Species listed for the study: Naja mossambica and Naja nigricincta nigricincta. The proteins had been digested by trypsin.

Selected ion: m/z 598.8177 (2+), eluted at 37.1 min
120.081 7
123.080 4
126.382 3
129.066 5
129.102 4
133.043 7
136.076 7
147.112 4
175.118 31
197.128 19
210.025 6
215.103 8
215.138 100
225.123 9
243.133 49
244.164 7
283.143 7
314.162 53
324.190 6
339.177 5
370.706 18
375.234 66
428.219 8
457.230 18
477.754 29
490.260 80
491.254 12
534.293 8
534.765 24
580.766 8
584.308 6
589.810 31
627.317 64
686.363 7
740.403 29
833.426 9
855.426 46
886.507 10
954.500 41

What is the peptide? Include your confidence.
  EIVDLHN(deam)SLR (confident)

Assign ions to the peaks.
175.118 -> y1, 375.234 -> y3, 490.260 -> y4, 627.317 -> y5, 314.162 -> y5^2+, 740.403 -> y6, 370.706 -> y6^2+, 855.426 -> y7, 428.219 -> y7^2+, 954.500 -> y8, 477.754 -> y8^2+, 534.293 -> y9^2+, 243.133 -> b2, 457.230 -> b4, 225.123 -> b2-18, 324.190 -> b3-18, 215.138 -> a2, 589.810 -> precursor-18^2+, 215.103 -> int. VD

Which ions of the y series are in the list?
y1, y3, y4, y5, y6, y7, y8 and y9.